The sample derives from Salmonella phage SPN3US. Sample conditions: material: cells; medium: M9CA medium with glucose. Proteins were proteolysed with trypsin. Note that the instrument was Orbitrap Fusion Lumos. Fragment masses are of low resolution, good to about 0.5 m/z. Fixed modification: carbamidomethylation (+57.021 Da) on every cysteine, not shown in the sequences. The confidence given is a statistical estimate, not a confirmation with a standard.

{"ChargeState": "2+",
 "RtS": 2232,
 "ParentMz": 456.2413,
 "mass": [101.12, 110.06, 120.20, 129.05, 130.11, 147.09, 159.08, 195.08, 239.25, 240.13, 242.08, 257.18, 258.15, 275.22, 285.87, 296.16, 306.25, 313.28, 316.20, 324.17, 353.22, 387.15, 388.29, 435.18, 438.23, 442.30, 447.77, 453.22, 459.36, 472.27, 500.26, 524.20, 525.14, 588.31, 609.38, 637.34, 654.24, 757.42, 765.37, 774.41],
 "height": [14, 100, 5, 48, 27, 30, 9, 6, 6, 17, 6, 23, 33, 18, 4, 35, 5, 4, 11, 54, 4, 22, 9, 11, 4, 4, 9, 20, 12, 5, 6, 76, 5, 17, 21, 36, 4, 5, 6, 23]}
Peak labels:
mz,ion
129.05,y1-H2O
147.09,y1
159.08,immonium W
257.18,y2-H2O
258.15,y2-NH3
275.22,y2
285.87,y5-H2O++
296.16,a2
306.25,b2-H2O
324.17,b2
388.29,y3
435.18,b3-H2O
442.30,y4-NH3
453.22,b3
459.36,y4
524.20,b4
525.14,b4 isotope
588.31,y5
609.38,a5
637.34,b5
757.42,y6-NH3
765.37,b6
774.41,y6
Candidate sequences:
1) HWEAIQK [almost certain, 99%]
Formula: C42H62N12O11
Error: +2.1 ppm
Backbone bonds with an ion: 6 of 6
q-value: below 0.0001
Observed mass: 910.468 Da